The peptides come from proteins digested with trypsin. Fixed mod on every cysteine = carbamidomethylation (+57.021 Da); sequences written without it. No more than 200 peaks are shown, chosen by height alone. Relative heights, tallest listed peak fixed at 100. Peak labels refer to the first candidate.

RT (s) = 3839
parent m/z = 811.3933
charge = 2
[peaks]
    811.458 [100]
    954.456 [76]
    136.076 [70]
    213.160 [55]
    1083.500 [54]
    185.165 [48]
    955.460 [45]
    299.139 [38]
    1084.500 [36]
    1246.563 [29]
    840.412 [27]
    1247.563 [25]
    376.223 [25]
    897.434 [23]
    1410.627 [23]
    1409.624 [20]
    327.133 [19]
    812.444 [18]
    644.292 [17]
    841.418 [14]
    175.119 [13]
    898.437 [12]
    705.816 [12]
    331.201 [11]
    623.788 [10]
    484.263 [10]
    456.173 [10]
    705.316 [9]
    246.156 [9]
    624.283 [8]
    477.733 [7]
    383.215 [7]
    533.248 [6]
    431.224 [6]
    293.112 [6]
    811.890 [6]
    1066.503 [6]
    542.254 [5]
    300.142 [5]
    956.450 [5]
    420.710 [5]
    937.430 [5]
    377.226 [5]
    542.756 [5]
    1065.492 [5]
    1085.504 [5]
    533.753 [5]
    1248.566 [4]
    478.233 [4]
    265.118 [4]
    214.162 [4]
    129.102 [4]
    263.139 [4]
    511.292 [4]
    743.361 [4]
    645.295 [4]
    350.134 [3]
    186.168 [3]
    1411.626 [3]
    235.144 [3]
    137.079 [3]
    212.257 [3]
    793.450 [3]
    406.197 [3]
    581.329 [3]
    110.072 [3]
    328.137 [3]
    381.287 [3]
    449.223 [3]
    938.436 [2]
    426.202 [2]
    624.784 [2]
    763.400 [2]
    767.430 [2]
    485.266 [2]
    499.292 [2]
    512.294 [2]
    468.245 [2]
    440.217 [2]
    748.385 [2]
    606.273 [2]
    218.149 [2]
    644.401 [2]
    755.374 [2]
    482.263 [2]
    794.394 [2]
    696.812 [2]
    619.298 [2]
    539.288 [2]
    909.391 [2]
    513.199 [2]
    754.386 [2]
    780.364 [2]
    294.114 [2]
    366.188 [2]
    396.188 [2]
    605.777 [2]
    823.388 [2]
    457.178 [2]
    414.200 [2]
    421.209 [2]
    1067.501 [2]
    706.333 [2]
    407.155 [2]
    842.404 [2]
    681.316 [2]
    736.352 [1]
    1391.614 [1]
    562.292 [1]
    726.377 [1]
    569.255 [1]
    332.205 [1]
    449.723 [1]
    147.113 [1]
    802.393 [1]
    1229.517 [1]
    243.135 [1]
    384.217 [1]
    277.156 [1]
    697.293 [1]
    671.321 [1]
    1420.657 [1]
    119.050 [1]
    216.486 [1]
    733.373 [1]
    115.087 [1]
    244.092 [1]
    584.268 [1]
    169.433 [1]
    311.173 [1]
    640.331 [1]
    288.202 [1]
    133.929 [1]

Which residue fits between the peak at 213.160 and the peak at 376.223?
Taking the difference yields 163.063, in agreement with tyrosine (Y), residue mass 163.063.

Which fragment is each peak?
y1 +R 175.119 | y2 +A 246.156 | y3 +H 383.215 | y4 +T 484.263 | y5 +C 644.292 | y6 +V 743.361 | y7 +P 840.412 | y7++ 420.710 | y8 +G 897.434 | y8++ 449.223 | y9 +G 954.456 | y9++ 477.733 | y10 +E 1083.500 | y10++ 542.254 | y11 +Y 1246.563 | y11++ 623.788 | y12 +Y 1409.624 | y12++ 705.316 | b2 +LV 213.160 | b3 +Y 376.223 | b4 +Y 539.288 | y3-NH3 366.188 | y7-NH3 823.388 | y8-H2O++ 440.217 | y9-NH3 937.430 | y10-H2O 1065.492 | y10-H2O++ 533.248 | y12-H2O 1391.614 | a2 185.165 | a4 511.292 | prec-H2O++ 802.393 | int VY-CO 235.144 | int EGG 244.092 | int VY 263.139 | int YE-CO 265.118 | int YE 293.112 | int YY-CO 299.139 | int GGPV 311.173 | int YY 327.133 | int YEG 350.134 | int YEGG 407.155 | int VYY 426.202 | int YYE 456.173 | int YYEG 513.199 | Imm-H 110.072 | Imm-Y 136.076 | Imm-Y isotope 137.079 | a2 isotope 186.168 | b2 isotope 214.162 | int YE isotope 294.114 | int YY-CO isotope 300.142 | int YY isotope 328.137 | b3 isotope 377.226 | y3 isotope 384.217 | y7++ isotope 421.209 | y8++ isotope 449.723 | int YYE isotope 457.178 | y9++ isotope 478.233 | y4 isotope 485.266 | a4 isotope 512.294 | y10-H2O++ isotope 533.753 | y10++ isotope 542.756 | y5 isotope 645.295 | y12++ isotope 705.816 | y7 isotope 841.418 | y8 isotope 898.437 | y9-NH3 isotope 938.436 | y9 isotope 955.460 | y10-H2O isotope 1066.503 | y10-H2O 2nd isotope 1067.501 | y10 isotope 1084.500 | y10 2nd isotope 1085.504 | y11 isotope 1247.563 | y11 2nd isotope 1248.566 | y12 isotope 1410.627 | y12 2nd isotope 1411.626

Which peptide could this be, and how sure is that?
LVYYEGGPVCTHAR, probability 0.99

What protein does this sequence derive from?
Ryanodine receptor 1 (Ryr1, E9PZQ0), residues 245 to 258.